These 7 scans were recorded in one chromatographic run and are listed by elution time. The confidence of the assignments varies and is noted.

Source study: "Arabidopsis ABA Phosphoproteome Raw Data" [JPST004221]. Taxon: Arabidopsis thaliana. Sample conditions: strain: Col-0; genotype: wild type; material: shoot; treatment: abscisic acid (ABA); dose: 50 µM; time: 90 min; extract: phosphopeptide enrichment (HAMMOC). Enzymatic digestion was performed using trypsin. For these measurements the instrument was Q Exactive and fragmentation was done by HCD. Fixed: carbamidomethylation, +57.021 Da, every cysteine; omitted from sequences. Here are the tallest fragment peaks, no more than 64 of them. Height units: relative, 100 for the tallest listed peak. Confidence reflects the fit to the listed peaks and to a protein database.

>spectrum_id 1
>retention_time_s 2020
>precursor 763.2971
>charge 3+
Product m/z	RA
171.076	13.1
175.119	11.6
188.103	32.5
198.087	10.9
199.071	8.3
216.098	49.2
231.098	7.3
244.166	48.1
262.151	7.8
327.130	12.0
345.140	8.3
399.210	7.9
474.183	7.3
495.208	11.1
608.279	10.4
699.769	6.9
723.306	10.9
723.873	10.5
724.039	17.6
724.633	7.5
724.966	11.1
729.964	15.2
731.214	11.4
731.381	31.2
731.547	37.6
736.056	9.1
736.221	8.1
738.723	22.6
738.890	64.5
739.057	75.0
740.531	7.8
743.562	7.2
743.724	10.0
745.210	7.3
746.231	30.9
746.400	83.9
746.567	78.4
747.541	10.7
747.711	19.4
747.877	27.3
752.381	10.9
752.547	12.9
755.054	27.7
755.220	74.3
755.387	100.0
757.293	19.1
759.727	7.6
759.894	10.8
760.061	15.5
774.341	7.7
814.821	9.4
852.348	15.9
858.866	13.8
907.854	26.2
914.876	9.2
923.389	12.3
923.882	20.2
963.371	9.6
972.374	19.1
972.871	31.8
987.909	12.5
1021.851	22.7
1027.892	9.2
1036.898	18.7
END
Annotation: 175.119: y1 +R | 262.151: y2 +S | 399.210: y3 +H | 774.341: y6 +PM[+15.9949]M | 814.821: y13^2+ | 907.854: y15^2+ +GE | 972.374: y16^2+ +E | 1036.898: y17^2+ +E | 216.098: b2 +NT | 345.140: b3 +E | 474.183: b4 +E | 858.866: y15-H3PO4^2+ | 923.389: y16-H3PO4^2+ | 963.371: y16-H2O^2+ | 987.909: y17-H3PO4^2+ | 1027.892: y17-H2O^2+ | 198.087: b2-H2O | 199.071: b2-NH3 | 327.130: b3-H2O | 188.103: a2 | 757.293: prec-H2O^3+ | 972.871: y16^2+ M+1
Proposed sequence: NTEEGEM[+15.9949]VNNNVS[+79.9663]PM[+15.9949]MHSR
Posterior probability: 0.35
Alternative assignments: NTEEGEM[+15.9949]VNNNVS[+79.9663]PMM[+15.9949]HSR [0.35]; NTEEGEMVNNNVS[+79.9663]PM[+15.9949]M[+15.9949]HSR [0.15]
The peaks do not settle the modification site.
Precursor neutral mass: 2286.869 Da

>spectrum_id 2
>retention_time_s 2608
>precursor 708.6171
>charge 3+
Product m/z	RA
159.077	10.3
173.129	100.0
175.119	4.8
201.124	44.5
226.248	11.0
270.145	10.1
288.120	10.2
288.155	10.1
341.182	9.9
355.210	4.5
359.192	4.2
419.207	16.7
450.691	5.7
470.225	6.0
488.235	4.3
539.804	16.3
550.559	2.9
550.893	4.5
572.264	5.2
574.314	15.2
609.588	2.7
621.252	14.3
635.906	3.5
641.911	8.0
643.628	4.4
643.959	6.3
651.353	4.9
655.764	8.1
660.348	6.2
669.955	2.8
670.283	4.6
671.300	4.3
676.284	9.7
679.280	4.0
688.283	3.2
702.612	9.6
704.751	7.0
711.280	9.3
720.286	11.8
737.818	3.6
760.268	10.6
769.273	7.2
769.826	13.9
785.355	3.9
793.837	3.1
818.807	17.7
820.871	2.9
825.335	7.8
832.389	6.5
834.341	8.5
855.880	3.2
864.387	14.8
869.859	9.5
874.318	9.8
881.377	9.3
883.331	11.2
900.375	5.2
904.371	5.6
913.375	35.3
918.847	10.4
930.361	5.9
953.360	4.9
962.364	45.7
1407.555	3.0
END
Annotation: 175.119: y1 +R | 419.207: y3 +PM[+15.9949] | 900.375: y7 | 450.691: y7^2+ | 621.252: y10^2+ +PED | 704.751: y11^2+ +S[+79.9663] | 769.273: y12^2+ +E | 818.807: y13^2+ +V | 918.847: y15^2+ +AE | 962.364: y16^2+ +S | 641.911: y16^3+ | 201.124: b2 +SL | 288.155: b3 +S | 359.192: b4 +A | 488.235: b5 +E | 355.210: y3-CH4SO | 572.264: y10-H3PO4^2+ | 655.764: y11-H3PO4^2+ | 720.286: y12-H3PO4^2+ | 760.268: y12-H2O^2+ | 769.826: y13-H3PO4^2+ | 834.341: y14-H3PO4^2+ | 874.318: y14-H2O^2+ | 869.859: y15-H3PO4^2+ | 913.375: y16-H3PO4^2+ | 930.361: y16-CH4SO^2+ | 953.360: y16-H2O^2+ | 270.145: b3-H2O | 341.182: b4-H2O | 470.225: b5-H2O | 173.129: a2 | 702.612: prec-H2O^3+ | 159.077: int(SA) | 288.120: int(SAE)
Proposed sequence: SLSAEVES[+79.9663]PEDGSRT[+79.9663]PM[+15.9949]R
Posterior probability: 0.75
Alternative assignments: SLSAEVES[+79.9663]PEDGS[+79.9663]RTPM[+15.9949]R [0.25]
The peaks do not settle the modification site.
Precursor neutral mass: 2122.829 Da

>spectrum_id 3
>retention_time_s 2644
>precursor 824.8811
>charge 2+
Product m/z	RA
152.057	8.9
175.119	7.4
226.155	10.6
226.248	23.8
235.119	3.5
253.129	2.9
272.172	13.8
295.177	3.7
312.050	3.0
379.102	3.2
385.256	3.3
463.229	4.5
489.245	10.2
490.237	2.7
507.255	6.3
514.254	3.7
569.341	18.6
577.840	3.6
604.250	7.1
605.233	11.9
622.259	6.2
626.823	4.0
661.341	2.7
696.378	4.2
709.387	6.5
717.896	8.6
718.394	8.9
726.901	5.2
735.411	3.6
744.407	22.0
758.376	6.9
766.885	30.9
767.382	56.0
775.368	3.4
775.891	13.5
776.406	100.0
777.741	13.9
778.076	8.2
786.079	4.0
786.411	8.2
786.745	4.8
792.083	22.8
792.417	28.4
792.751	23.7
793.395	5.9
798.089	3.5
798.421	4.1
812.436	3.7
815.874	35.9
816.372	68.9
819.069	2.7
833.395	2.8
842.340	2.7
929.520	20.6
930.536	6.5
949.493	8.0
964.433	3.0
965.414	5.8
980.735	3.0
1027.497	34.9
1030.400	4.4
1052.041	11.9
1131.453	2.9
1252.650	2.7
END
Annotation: 175.119: y1 +R | 385.256: y3 +PL | 569.341: y5 +PS | 833.395: y7 +PS[+79.9663] | 1027.497: y9 +PP | 514.254: y9^2+ | 1252.650: y11 +PK | 626.823: y11^2+ | 622.259: b5 | 816.372: b7 +PP | 735.411: y7-H3PO4 | 929.520: y9-H3PO4 | 577.840: y11-H3PO4^2+ | 661.341: y12-H3PO4^2+ | 379.102: b3-H2O | 604.250: b5-H2O | 605.233: b5-NH3 | 718.394: b7-H3PO4 | 775.891: prec-H3PO4^2+ | 815.874: prec-H2O^2+
Proposed sequence: QTS[+79.9663]PKPPPS[+79.9663]PSPLR
Posterior probability: 0.95
Alternative assignments: none
Molecular formula: C66H111N19O26P2; Precursor mass error: +3.2 ppm; Cleavages seen: 6 of 13; Protein's organism: Arabidopsis thaliana; Precursor neutral mass: 1647.748 Da

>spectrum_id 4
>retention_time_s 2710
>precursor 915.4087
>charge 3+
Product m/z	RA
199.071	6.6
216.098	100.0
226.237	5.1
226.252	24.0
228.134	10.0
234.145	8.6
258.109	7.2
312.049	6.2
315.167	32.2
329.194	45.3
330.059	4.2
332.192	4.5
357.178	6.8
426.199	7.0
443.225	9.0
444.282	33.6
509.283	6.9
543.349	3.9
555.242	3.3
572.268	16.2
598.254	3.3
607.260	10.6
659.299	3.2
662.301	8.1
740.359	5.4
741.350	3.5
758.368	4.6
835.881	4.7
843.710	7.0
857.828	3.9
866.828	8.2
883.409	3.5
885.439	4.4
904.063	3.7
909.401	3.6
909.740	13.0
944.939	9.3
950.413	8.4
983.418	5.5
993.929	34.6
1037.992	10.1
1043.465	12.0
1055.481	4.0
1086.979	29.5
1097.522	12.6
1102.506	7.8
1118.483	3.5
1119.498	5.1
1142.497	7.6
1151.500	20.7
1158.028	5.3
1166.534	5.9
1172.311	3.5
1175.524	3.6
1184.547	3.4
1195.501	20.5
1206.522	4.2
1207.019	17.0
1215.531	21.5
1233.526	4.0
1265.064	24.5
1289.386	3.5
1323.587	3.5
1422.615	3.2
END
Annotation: 329.194: y3 +PGR | 607.260: y5 +PT[+79.9663] | 983.418: y9 | 1195.501: y11 +PD | 598.254: y11^2+ | 1323.587: y12 +K | 662.301: y12^2+ | 835.881: y15^2+ +TM[+15.9949]V | 950.413: y17^2+ +ND | 993.929: y18^2+ +S | 1043.465: y19^2+ +V | 1086.979: y20^2+ +S | 1151.500: y21^2+ +E | 1215.531: y22^2+ +Q | 1265.064: y23^2+ +V | 843.710: y23^3+ | 216.098: b2 +SQ | 315.167: b3 +V | 443.225: b4 +Q | 572.268: b5 +E | 659.299: b6 +S | 758.368: b7 +V | 1175.524: b11 | 509.283: y5-H3PO4 | 885.439: y9-H3PO4 | 1097.522: y11-H3PO4 | 944.939: y18-H3PO4^2+ | 1037.992: y20-H3PO4^2+ | 1102.506: y21-H3PO4^2+ | 1119.498: y21-CH4SO^2+ | 1142.497: y21-H2O^2+ | 1166.534: y22-H3PO4^2+ | 1206.522: y22-H2O^2+ | 1207.019: y22-NH3^2+ | 199.071: b2-NH3 | 426.199: b4-NH3 | 555.242: b5-NH3 | 740.359: b7-H2O | 909.401: prec-H2O^3+ | 909.740: prec-NH3^3+ | 228.134: int(QV) | 258.109: int(QE) | 357.178: int(VQE)
Proposed sequence: SQVQESVSNDTM[+15.9949]VKPDSSTTPT[+79.9663]PGR
Posterior probability: 0.95
Alternative assignments: none
Molecular formula: C107H179N32O48PS; Precursor mass error: +1.3 ppm; Cleavages seen: 14 of 24; Protein's organism: Arabidopsis thaliana; Precursor neutral mass: 2743.204 Da

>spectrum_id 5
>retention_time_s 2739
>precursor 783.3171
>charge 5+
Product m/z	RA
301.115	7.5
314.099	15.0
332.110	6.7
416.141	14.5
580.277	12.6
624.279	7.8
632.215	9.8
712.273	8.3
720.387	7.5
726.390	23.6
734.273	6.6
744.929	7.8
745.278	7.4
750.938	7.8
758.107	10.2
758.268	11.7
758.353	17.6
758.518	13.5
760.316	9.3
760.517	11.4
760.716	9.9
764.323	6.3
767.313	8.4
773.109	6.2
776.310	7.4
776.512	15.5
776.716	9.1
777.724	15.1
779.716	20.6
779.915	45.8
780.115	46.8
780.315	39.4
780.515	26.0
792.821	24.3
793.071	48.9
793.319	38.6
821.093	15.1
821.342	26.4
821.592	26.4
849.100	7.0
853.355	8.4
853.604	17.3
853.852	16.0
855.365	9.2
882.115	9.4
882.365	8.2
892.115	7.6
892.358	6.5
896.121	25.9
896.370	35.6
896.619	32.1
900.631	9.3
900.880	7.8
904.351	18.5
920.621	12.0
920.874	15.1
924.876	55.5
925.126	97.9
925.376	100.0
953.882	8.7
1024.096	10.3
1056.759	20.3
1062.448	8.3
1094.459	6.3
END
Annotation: 580.277: y6 | 904.351: y16^2+ | 953.882: y17^2+ +V | 1056.759: y28^3+ | 1094.459: y29^3+ +I | 760.316: y34^5+ | 332.110: b3 +DTD | 632.215: b6 +GNE | 767.313: b14^2+ | 855.365: y16-H3PO4^2+ | 314.099: b3-H2O | 779.716: prec-H2O^5+ | 779.915: prec-NH3^5+ | 760.517: y34^5+ M+1 | 760.716: y34^5+ M+2 | 780.115: prec-NH3^5+ M+1 | 780.315: prec-NH3^5+ M+2 | 780.515: prec-NH3^5+ M+3
Proposed sequence: DTDGNEIGEETKDEQEDTVAEHS[+79.9663]DHEENVTAM[+15.9949]GGK
Posterior probability: 0.55
Alternative assignments: none
Precursor neutral mass: 3911.549 Da

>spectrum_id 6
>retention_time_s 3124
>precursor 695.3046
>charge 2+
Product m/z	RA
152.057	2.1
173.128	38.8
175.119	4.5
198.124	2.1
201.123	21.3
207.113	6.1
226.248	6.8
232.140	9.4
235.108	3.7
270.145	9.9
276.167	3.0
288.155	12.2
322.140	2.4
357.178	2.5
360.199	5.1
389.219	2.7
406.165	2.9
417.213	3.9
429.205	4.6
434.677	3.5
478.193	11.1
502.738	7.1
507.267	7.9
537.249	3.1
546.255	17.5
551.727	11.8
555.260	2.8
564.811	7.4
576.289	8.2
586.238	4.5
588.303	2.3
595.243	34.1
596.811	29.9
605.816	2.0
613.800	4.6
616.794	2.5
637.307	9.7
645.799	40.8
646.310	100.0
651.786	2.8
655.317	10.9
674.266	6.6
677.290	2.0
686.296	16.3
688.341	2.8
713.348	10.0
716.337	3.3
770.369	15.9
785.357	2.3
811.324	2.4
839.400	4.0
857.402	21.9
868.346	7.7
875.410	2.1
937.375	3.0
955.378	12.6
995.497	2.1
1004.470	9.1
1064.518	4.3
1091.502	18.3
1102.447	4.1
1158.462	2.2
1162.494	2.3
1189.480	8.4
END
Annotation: 175.119: y1 +R | 232.140: y2 +G | 360.199: y3 +Q | 507.267: y4 +F | 674.266: y5 +S[+79.9663] | 811.324: y6 +H | 406.165: y6^2+ | 868.346: y7 +G | 434.677: y7^2+ | 955.378: y8 +S | 478.193: y8^2+ | 1102.447: y9 +F | 551.727: y9^2+ | 1189.480: y10 +S | 595.243: y10^2+ | 651.786: y11^2+ +L | 201.123: b2 +SL | 288.155: b3 +S | 716.337: b7 | 1158.462: b10 +S[+79.9663]FQ | 576.289: y5-H3PO4 | 713.348: y6-H3PO4 | 357.178: y6-H3PO4^2+ | 770.369: y7-H3PO4 | 857.402: y8-H3PO4 | 937.375: y8-H2O | 429.205: y8-H3PO4^2+ | 1004.470: y9-H3PO4 | 502.738: y9-H3PO4^2+ | 1091.502: y10-H3PO4 | 546.255: y10-H3PO4^2+ | 586.238: y10-H2O^2+ | 270.145: b3-H2O | 417.213: b4-H2O | 785.357: b8-H3PO4 | 173.128: a2 | 688.341: a7 | 646.310: prec-H3PO4^2+ | 686.296: prec-H2O^2+ | 207.113: int(SF-CO) | 235.108: int(SF) | 322.140: int(SFS)
Proposed sequence: SLSFSGHS[+79.9663]FQGR
Posterior probability: 0.99
Alternative assignments: none
Molecular formula: C57H85N18O21P; Precursor mass error: +5.2 ppm; Cleavages seen: 11 of 11; Precursor neutral mass: 1388.595 Da

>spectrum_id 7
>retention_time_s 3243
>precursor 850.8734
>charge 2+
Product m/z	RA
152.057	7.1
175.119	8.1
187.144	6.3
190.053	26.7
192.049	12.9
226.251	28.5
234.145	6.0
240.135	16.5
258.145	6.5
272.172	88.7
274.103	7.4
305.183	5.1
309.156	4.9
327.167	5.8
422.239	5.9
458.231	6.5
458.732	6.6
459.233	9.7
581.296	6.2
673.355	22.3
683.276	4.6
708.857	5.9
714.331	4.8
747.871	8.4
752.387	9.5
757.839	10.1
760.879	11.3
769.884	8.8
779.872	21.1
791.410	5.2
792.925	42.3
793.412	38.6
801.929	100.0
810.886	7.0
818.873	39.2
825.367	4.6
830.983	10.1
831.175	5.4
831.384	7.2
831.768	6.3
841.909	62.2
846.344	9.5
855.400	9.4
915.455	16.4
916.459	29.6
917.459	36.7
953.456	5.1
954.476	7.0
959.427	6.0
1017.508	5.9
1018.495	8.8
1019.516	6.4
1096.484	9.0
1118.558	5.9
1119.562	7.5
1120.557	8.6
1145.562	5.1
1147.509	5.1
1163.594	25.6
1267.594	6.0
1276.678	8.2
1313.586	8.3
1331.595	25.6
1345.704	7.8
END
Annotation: 175.119: y1 +R | 272.172: y2 +P | 683.276: y5 +ETT[+79.9663] | 846.344: y6 +Y | 959.427: y7 +L | 1096.484: y8 +H | 714.331: y11^2+ +LAM[+15.9949] | 757.839: y12^2+ +S | 274.103: b3 +GES | 855.400: b8 | 1147.509: b10 +YE | 708.857: y12-H3PO4^2+ | 791.410: b8-CH4SO | 1331.595: b12-H3PO4 | 818.873: prec-CH4SO^2+
Proposed sequence: GESLAM[+15.9949]HLYETT[+79.9663]PR
Posterior probability: 0.95
Alternative assignments: none
Molecular formula: C69H110N19O27PS; Precursor mass error: +2.7 ppm; Cleavages seen: 9 of 13; Precursor neutral mass: 1699.732 Da